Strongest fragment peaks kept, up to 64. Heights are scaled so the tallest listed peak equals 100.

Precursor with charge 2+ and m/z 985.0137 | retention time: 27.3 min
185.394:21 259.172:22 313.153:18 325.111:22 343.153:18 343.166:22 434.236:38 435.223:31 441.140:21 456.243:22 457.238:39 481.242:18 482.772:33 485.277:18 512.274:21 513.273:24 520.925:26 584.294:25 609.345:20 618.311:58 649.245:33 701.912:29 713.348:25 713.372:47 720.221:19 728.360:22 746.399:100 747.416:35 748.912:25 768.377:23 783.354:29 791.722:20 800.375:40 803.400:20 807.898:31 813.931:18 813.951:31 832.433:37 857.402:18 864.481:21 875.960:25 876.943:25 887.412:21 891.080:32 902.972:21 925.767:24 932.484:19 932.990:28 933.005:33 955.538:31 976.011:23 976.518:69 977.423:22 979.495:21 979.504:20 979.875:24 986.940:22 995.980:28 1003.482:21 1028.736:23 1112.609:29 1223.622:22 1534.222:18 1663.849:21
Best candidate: DVQLQESGPGLVKPSQSLS, secure
Modifications: none
Chemical formula: C84H141N23O31
Order taken from the database: D1-Q3, P9-V12, P14-Q16
Ion assignments:
185.394 21 ?
259.172 22 ?
313.153 18 ?
325.111 22 ?
343.153 18 ?
343.166 22 b3
434.236 38 ?
435.223 31 ?
441.140 21 ?
456.243 22 b4
457.238 39 ?
481.242 18 ?
482.772 33 ?
485.277 18 ?
512.274 21 ?
513.273 24 ?
520.925 26 ?
584.294 25 b5
609.345 20 ?
618.311 58 y6
649.245 33 ?
701.912 29 ?
713.348 25 b6
713.372 47 ?
720.221 19 ?
728.360 22 ?
746.399 100 y7
747.416 35 ?
748.912 25 ?
768.377 23 ?
783.354 29 b7-17
791.722 20 ?
800.375 40 b7
803.400 20 ?
807.898 31 ?
813.931 18 y16(2+)
813.951 31 ?
832.433 37 b16(2+)
857.402 18 b8
864.481 21 ?
875.960 25 b17(2+)
876.943 25 ?
887.412 21 ?
891.080 32 ?
902.972 21 ?
925.767 24 ?
932.484 19 b18(2+)
932.990 28 b18(2+) M+1
933.005 33 ?
955.538 31 ?
976.011 23 prec-18(2+)
976.518 69 prec-17(2+)
977.423 22 ?
979.495 21 ?
979.504 20 ?
979.875 24 ?
986.940 22 ?
995.980 28 ?
1003.482 21 ?
1028.736 23 ?
1112.609 29 y11
1223.622 22 b12
1534.222 18 ?
1663.849 21 b16

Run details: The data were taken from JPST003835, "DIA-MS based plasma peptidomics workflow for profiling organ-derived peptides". Material from Mus musculus was analysed. Protease treatment was omitted before the peptides were measured. Spectra from timsTOF HT.